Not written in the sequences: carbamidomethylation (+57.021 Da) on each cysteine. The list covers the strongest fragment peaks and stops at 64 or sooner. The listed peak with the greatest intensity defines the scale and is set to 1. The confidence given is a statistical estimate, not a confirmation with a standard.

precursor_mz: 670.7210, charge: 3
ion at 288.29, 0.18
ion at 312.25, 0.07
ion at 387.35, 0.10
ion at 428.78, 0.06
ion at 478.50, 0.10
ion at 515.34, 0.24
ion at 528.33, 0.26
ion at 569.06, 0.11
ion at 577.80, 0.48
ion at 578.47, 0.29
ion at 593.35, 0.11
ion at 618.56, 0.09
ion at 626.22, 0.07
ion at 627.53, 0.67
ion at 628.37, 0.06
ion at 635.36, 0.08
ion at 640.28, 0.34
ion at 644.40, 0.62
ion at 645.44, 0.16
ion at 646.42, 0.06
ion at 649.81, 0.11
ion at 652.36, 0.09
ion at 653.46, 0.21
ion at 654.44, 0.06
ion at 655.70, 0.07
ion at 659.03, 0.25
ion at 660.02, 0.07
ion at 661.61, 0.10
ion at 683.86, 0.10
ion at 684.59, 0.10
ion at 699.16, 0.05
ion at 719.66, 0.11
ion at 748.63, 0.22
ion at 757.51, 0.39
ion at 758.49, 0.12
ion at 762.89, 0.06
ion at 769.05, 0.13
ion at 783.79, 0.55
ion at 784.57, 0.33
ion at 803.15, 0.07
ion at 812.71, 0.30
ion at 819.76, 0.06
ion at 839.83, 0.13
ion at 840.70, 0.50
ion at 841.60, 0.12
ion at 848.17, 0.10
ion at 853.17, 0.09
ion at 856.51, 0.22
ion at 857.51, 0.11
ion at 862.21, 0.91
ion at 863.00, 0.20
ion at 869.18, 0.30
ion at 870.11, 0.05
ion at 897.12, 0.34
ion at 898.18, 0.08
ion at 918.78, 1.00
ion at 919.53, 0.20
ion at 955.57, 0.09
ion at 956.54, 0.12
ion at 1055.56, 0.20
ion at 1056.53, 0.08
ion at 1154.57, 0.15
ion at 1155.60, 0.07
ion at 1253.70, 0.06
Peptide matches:
- ELEKLEDVVVVLEQVLR	very strong, 99%
Matched intensity: 56%
Backbone bonds with an ion: 10 of 16
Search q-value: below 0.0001
Labelled peaks:
288.29,y2
387.35,y3
428.78,y7++
478.50,y8++
515.34,y4
528.33,b9++ or y9++
577.80,b10++ or y10++
618.56,b11-H2O++
627.53,b11++
635.36,y11++
644.40,y5
645.44,y5 13C
683.86,b12++
748.63,b13++
757.51,y6
758.49,y6 13C
812.71,b14++
853.17,b15-H2O++
856.51,y7
862.21,b15++
918.78,b16++
955.57,y8
956.54,b8
1055.56,b9
1056.53,b9 13C
1154.57,b10
1155.60,b10 13C
1253.70,b11

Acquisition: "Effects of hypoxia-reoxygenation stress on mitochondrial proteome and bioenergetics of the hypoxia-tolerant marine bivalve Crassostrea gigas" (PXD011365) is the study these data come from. Organism of origin: Magallana gigas. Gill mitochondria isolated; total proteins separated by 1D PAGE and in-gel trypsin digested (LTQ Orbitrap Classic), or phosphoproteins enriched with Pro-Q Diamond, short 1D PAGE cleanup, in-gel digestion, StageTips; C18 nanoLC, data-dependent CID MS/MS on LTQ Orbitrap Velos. The proteins had been digested by trypsin. Fragments were measured at unit resolution, so match them within 0.5 m/z.